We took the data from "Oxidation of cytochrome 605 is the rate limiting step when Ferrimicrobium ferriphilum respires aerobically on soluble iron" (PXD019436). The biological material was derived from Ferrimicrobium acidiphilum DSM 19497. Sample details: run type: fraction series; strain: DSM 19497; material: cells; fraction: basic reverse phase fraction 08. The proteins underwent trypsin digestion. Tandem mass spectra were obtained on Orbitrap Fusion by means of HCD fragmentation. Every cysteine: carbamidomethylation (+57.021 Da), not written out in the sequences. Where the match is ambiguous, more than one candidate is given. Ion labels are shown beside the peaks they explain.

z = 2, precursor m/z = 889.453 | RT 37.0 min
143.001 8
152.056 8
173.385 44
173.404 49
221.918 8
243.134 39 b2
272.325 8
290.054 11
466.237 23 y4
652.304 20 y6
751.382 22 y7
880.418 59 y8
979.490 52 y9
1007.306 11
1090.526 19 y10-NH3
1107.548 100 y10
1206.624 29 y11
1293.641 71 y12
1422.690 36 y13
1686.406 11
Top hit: LELESVQVEVADYAGR, probability 99%
Mods: none
Molecular formula: C77H124N20O28
Theoretical neutral mass: 1776.8894 Da
Precursor neutral mass: 1776.891 Da